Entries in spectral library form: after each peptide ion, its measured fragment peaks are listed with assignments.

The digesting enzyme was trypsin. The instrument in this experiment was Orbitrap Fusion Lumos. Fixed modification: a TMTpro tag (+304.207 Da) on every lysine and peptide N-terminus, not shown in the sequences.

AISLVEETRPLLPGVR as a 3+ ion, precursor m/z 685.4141
<pre>
120.080   3.7
175.119   17.6 y1
225.042   2.5
226.822   36.7
230.170   5.9
239.094   2.6
241.129   2.9
305.214   4.6 tag ion
322.188   11.1
339.130   4.0
355.069   4.4
359.028   6.1
361.026   8.9
368.228   4.3
376.252   7.4 b1
388.290   2.6
411.234   12.9 y4-NH3
428.261   12.2 y4
429.088   2.9
430.089   3.0
431.086   5.9
445.780   4.2 y8-NH3 2+
450.934   2.5
451.320   7.0
489.339   5.1 b2
504.819   24.2 y9 2+
554.852   3.0
555.353   16.2
558.356   3.6 b3-H2O
569.340   7.7 y10 2+
576.369   7.1 b3
633.861   4.5 y11 2+
652.381   9.2 b9 2+
679.745   4.7 p-NH3 3+
689.453   9.7 b4
724.415   4.7
733.424   6.3
734.455   2.6 y7-NH3
751.482   28.6 y7
757.946   3.9
783.451   5.4 y14 2+
788.522   5.8 b5
800.497   3.8
813.991   8.7 b12 2+
819.442   3.3
839.991   3.0 y15 2+
840.500   6.8
890.560   4.2 y8-NH3
891.027   4.0 b14 2+
891.530   6.7 b14 2+ M+1
941.065   13.7
947.056   12.8
947.551   16.9
949.056   26.5
949.556   64.2
950.558   100.0
965.053   12.0
1046.608   3.6 b7
1120.649   3.9 y10-NH3
1147.643   2.8 b8
1155.877   3.2
1206.694   3.0
1249.693   7.1 y11-NH3
1348.763   6.2 y12-NH3
1462.848   2.9
1509.717   2.4
1549.869   5.3
1627.964   2.6
1655.078   3.3
1698.999   2.6
1793.584   2.7
1844.403   2.8
</pre>
Confidence in the match: high, 99%

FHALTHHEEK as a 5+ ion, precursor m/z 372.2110
<pre>
110.071   27.4 immonium H
157.134   2.4
167.055   2.7
169.052   3.4
226.811   5.8
226.827   19.7
248.194   6.3
269.979   3.4
281.178   4.3
282.052   4.6
285.009   20.1
286.010   47.4
295.175   11.3 b2 2+
299.061   13.5
300.062   39.0
302.059   5.5
305.214   10.8 tag ion
330.693   5.9 b3 2+
355.068   5.3
356.070   100.0
374.080   4.5
374.215   4.2
388.288   4.1
424.287   2.0 a1
428.754   4.9 b5-H2O 2+
437.761   2.4 b5 2+
451.320   11.4 y1
452.283   15.3 b1
483.285   2.1
492.291   3.4
497.284   3.3 b6-H2O 2+
506.289   3.2 b6 2+
532.298   1.0
562.351   1.8 y2-H2O
589.342   1.8 b2
618.301   1.3
660.379   2.2 b3
709.402   1.3 y3
745.469   1.9
856.501   2.4 b5-H2O
874.510   2.9 b5
928.446   1.2
</pre>
Confidence in the match: high, 99%

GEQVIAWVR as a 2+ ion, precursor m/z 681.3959
<pre>
159.091   7.9 immonium W
175.118   14.1 y1
225.043   1.9
226.818   8.9
230.169   7.8
257.160   4.0 y2-NH3
258.123   1.8
258.159   1.6
274.187   3.4 y2
276.216   1.3
286.154   2.0
299.061   1.5
305.213   3.5 tag ion
310.171   2.3
359.705   6.2
362.235   2.3 b1
371.208   1.6 internal-IAW
388.287   1.4
416.247   5.6
443.239   4.9 y3-NH3
451.318   2.0
451.767   2.2
460.265   4.4 y3
463.283   2.7 a2
470.273   1.0 internal-VIAW
491.277   5.8 b2
508.342   1.4
514.276   1.7 y4-NH3
531.303   6.4 y4
548.372   1.4
561.281   1.5
562.282   1.5
563.288   2.1
576.366   2.3
591.278   1.4
591.341   1.4 a3
619.336   13.0 b3
644.386   4.0 y5
660.386   1.4
672.388   1.5 p-H2O 2+
672.881   1.5 p-NH3 2+
675.369   1.5
676.371   1.9
690.408   4.2 a4
718.404   23.4 b4
743.455   3.1 y6
746.400   1.1
747.406   1.6
769.384   1.2
803.492   1.1 a5
831.488   12.0 b5
854.486   1.2 y7-NH3
871.513   11.6 y7
882.428   1.7
883.428   1.9
902.524   21.7 b6
931.475   1.1
933.482   1.7
1000.555   2.0 y8
1031.551   1.0
1032.552   1.2
1057.577   4.4
1058.607   1.0
1060.604   1.7 a7
1088.603   3.8 b7
1114.598   1.9
1132.621   15.0
1183.622   1.8
1186.632   1.6
1187.640   8.3
1188.641   12.0
1189.639   12.8
1199.649   5.1
1200.649   17.3
1204.658   88.0
1206.664   100.0
1232.651   8.1
1234.659   7.9
</pre>
Confidence in the match: high, 99%